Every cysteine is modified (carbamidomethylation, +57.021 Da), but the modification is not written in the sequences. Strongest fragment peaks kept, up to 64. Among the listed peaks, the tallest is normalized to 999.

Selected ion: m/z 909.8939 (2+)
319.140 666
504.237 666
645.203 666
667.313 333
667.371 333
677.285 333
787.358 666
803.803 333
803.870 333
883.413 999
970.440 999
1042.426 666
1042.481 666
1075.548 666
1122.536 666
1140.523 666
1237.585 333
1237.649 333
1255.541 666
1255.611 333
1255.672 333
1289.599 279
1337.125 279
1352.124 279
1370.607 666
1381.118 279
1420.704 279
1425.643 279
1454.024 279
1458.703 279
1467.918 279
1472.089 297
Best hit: GFNMNDVASYADMVER
Certainty: 90%
Modified residues: none
Elemental formula: C76H115N21O27S2
Monoisotopic mass: 1817.7713 Da
Explained intensity: 31%
Bond coverage: 5 of 15
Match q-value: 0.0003
Measured neutral mass: 1817.773 Da
Fragment matches: {"319.140": "b3", "883.413": "y7", "970.440": "y8", "1122.536": "y10-H2O", "1140.523": "y10", "1255.541": "y11"}

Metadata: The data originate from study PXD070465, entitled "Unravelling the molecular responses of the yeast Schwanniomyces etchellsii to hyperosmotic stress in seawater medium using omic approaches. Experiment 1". Sample details: organism: Schwanniomyces etchellsii; strain: CECT 11406; material: yeast cells. The proteins underwent trypsin digestion. Run on TripleTOF 6600+.